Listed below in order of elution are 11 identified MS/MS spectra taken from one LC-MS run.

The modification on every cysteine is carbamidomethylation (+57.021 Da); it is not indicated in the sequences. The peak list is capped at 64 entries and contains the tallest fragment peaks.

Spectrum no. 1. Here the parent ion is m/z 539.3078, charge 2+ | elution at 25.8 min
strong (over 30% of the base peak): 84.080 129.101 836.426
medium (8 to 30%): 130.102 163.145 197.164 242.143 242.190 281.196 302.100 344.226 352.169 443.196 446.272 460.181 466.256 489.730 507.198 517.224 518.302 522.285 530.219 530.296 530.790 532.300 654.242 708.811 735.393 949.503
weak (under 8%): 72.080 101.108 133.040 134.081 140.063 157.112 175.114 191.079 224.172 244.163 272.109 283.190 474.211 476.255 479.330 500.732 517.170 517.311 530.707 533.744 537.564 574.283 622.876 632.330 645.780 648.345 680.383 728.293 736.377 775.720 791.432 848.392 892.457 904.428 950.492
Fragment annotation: y4 (446.27), y5 (517.31), y6 (648.35), y7 (735.39), y8 (836.43), y9 (949.50), b2 (242.19), y9-18^2 (466.26), b2-18 (224.17), a1 (101.11), precursor-18^2 (530.30), precursor-17^2 (530.79), imm. K-17 (84.08)
Candidate sequences:
  KITSMAIASR (firm)
Share of listed intensity explained: 36% | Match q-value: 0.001

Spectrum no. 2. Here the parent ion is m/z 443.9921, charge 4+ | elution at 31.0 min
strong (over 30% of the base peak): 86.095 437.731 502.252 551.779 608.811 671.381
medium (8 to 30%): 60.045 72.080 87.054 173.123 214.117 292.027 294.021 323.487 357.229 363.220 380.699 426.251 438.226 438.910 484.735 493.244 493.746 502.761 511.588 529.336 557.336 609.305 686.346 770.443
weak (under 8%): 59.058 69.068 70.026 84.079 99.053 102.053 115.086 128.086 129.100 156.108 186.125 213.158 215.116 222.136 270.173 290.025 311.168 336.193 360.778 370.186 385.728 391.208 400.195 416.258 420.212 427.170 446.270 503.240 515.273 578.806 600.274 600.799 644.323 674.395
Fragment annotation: y6^2 (380.70), y7^2 (437.73), y8^2 (502.25), y9^2 (551.78), y10^2 (608.81), b3 (357.23), b5 (557.34), b6 (671.38), b6^2 (336.19), b7 (770.44), b7^2 (385.73), y4-17 (515.27), y5-17 (644.32), y8-18^2 (493.24), b4-18 (426.25), b4-17^2 (214.12), b5-18^2 (270.17), imm. S (60.05), imm. V (72.08), imm. L/I (86.10), imm. N (87.05), imm. E (102.05), y8-18^2 isotope (493.75)
Candidate sequences:
  RLSSINVENVESNRR (good)
Share of listed intensity explained: 58% | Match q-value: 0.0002

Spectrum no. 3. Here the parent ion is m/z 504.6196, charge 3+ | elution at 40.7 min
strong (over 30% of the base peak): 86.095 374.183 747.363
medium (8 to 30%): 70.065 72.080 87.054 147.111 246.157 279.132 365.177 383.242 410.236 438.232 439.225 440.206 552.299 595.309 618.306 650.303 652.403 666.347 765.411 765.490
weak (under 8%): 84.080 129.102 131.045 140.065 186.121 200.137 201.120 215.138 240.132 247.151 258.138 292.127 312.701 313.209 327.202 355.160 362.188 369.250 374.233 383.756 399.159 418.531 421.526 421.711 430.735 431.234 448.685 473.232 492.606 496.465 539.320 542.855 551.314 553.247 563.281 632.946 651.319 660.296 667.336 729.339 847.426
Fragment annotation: y2 (246.16), y5 (563.28), y6 (650.30), y7 (747.36), y7^2 (374.18), y8^2 (430.74), b5 (539.32), b6 (652.40), b7 (765.49), b7^2 (383.24), y7-18^2 (365.18), imm. P (70.07), imm. K-17 (84.08), imm. L/I (86.10)
Candidate sequences:
  LAKPEILPSTTDAR (good)
Share of listed intensity explained: 45% | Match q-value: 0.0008

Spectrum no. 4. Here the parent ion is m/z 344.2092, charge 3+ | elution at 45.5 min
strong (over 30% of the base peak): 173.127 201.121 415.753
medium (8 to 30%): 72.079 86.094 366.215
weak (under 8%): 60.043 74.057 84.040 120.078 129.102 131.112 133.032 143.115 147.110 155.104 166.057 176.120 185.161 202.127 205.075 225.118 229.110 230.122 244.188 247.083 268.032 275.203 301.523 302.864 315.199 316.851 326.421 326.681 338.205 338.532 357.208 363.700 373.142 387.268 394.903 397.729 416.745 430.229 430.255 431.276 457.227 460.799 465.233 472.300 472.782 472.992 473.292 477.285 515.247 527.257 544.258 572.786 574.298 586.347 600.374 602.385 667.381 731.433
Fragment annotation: y1 (147.11), y2 (275.20), y4^2 (244.19), y5 (602.39), y6 (731.43), y6^2 (366.22), y7^2 (415.75), y8^2 (472.30), y8^3 (315.20), b2 (201.12), b5 (544.26), y1-18 (129.10), y6-18^2 (357.21), a1 (60.04), a2 (173.13), precursor-18^3 (338.21), precursor-17^3 (338.53), int. LVED (457.23), imm. V (72.08), imm. L/I (86.09), b2 isotope (202.13)
Candidate sequences:
  SLVEDVLKK (firm)
Share of listed intensity explained: 69% | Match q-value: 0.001

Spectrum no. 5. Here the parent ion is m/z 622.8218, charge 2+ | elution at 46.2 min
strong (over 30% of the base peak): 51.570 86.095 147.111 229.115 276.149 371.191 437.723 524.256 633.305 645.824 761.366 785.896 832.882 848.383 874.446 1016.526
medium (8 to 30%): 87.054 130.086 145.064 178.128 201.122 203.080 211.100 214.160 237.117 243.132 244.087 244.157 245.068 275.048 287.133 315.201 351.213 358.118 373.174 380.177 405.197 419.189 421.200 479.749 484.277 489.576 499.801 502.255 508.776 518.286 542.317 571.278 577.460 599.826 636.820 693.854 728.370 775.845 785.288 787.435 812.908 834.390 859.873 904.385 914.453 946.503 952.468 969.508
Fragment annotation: y1 (147.11), y3 (405.20), y4 (518.29), y5 (633.31), y6 (761.37), y7 (874.45), y7^2 (437.72), y9 (1016.53), y9^2 (508.78), b2 (229.12), b4 (371.19), b5 (484.28), y1-17 (130.09), b9-17 (952.47), a2 (201.12), imm. L/I (86.10)
Candidate sequences:
  LDAALQDLEEK (firm)
Share of listed intensity explained: 37% | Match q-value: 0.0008

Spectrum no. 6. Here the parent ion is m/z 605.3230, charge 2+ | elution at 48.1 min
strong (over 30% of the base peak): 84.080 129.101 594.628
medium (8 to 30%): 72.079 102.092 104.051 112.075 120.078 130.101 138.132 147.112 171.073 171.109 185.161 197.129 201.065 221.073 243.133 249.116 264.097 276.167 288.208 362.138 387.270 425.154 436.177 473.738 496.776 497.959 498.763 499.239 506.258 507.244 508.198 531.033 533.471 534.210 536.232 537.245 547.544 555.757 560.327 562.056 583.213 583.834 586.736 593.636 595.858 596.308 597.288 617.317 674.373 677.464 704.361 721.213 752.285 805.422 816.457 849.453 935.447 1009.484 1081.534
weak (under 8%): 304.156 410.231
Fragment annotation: y2 (288.21), y3 (387.27), y7 (805.42), y9 (1081.53), b2 (276.17), b4 (506.26), precursor-18^2 (596.31), imm. V (72.08), imm. K-17 (84.08), imm. M (104.05), imm. F (120.08)
Candidate sequences:
  KFETAMDVLR (good)
Share of listed intensity explained: 17% | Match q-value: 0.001

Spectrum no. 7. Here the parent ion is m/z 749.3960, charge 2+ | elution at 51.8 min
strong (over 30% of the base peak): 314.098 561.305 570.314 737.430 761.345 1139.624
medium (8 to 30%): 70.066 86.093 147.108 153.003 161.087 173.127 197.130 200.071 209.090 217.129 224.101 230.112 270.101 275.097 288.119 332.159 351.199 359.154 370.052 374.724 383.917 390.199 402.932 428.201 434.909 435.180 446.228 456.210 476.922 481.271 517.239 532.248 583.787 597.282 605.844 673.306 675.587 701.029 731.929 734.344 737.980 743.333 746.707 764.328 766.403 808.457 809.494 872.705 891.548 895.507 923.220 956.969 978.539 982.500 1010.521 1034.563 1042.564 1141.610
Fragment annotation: y7 (737.43), y8 (808.46), y9 (895.51), y10 (1042.56), y11 (1139.62), y11^2 (570.31), y12^2 (605.84), b3 (288.12), b4 (359.15), b5 (456.21), b8 (761.35), y11-18^2 (561.31), b8-18 (743.33), int. SAA (230.11), int. PFS (332.16), imm. P (70.07)
Candidate sequences:
  ESAAPFSAPPPASLR (good)
Share of listed intensity explained: 48% | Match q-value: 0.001

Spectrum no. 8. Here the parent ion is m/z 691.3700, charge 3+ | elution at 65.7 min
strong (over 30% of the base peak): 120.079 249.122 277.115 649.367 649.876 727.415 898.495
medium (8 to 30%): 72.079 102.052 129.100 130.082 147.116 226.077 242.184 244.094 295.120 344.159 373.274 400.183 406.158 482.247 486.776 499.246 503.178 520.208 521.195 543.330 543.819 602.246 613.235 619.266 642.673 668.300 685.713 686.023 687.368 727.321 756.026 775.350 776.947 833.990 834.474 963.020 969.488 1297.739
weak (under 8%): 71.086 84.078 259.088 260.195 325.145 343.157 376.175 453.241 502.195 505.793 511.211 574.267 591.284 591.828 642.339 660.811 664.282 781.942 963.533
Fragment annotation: y1 (147.12), y2 (260.20), y3 (373.27), y9^2 (543.33), y11 (1297.74), y11^2 (649.37), y13^2 (727.42), y14^2 (776.95), y16^2 (898.50), y17^2 (963.02), y17^3 (642.34), b2 (277.12), b3 (406.16), b4 (520.21), b5 (619.27), b7 (775.35), y1-18 (129.10), y2-18 (242.18), y10-18^2 (591.83), b4-18 (502.20), b4-17 (503.18), b5-17 (602.25), a2 (249.12), int. ENV (343.16), int. ENVG (400.18), imm. V (72.08), imm. F (120.08), y17^3 isotope (642.67)
Candidate sequences:
  FEENVGVPDLKEDQVLIK (firm)
Share of listed intensity explained: 62% | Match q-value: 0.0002

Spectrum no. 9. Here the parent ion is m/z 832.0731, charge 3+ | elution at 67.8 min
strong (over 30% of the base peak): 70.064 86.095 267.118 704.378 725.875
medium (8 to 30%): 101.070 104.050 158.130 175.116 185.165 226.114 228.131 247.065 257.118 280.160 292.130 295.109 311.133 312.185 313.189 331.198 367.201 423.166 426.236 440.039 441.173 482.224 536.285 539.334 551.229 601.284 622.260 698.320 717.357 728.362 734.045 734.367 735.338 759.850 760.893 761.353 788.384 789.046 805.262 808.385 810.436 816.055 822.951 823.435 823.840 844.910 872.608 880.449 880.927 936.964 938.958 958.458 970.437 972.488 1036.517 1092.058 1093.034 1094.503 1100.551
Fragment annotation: y3 (331.20), y10 (1094.50), y14^2 (759.85), y16^2 (844.91), y18^2 (936.96), y19^2 (972.49), y20^2 (1036.52), y21^2 (1100.55), b2 (295.11), b3 (423.17), b4 (551.23), b5 (622.26), b6 (735.34), y3-18 (313.19), b7-18 (788.38), a2 (267.12), int. SFG (292.13), imm. P (70.06), imm. L/I (86.10), imm. Q (101.07), imm. M (104.05)
Candidate sequences:
  MYQQAIAGISHISFGDEESVSPK (good)
Share of listed intensity explained: 40% | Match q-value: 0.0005

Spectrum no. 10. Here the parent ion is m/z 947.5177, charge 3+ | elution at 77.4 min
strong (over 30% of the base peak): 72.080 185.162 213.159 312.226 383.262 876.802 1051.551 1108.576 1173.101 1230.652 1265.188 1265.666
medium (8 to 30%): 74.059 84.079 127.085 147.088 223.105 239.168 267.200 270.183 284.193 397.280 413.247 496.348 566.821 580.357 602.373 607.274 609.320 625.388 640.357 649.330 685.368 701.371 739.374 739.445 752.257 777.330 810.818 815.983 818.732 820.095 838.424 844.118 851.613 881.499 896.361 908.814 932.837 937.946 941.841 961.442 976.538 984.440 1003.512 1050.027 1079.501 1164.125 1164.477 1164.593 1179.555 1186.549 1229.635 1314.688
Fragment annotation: y1^2 (74.06), y9 (976.54), y10^2 (566.82), y16^2 (881.50), y19^2 (1051.55), y20^2 (1108.58), y21^2 (1173.10), y22^2 (1229.64), y24^2 (1314.69), b2 (213.16), b3 (312.23), b4 (383.26), b5 (496.35), b6 (625.39), b7 (739.45), y13-17^2 (701.37), y21-17^2 (1164.59), a2 (185.16), precursor-17^3 (941.84), int. IVAI (397.28), imm. V (72.08)
Candidate sequences:
  VIVAIENPQDMIVQSARPYGQTAVLK (good)
Share of listed intensity explained: 51% | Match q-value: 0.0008

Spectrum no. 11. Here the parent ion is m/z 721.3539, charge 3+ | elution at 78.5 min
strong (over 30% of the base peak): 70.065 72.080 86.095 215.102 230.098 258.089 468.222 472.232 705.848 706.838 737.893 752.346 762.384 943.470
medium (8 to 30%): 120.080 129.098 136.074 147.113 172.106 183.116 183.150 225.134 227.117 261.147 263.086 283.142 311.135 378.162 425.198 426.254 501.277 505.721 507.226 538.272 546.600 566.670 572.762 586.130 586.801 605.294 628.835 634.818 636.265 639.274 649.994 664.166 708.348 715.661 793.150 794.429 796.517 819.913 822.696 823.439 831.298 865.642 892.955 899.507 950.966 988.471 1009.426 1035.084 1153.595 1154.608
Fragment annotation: y7 (943.47), y7^2 (472.23), y9 (1153.60), y11^2 (705.85), y12^2 (762.38), y14^2 (892.96), b2 (215.10), b3 (378.16), b5 (639.27), b8 (1009.43), b4-18 (507.23), precursor-17^3 (715.66), int. PC (258.09), int. LPCP (468.22), imm. P (70.07), imm. V (72.08), imm. L/I (86.10), imm. F (120.08), imm. Y (136.07), y9 isotope (1154.61)
Candidate sequences:
  VDYFNLPCPIPYEEIHR (good)
Share of listed intensity explained: 51% | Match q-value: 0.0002

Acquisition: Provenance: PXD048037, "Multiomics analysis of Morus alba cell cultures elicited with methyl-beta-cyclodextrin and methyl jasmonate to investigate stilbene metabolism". The sample analysed here came from Morus alba. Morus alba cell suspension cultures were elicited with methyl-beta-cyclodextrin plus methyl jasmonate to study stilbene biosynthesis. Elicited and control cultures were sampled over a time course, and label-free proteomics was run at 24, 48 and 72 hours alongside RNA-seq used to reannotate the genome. Digest: trypsin. Measured on 6550 iFunnel Q-TOF LC/MS (CID).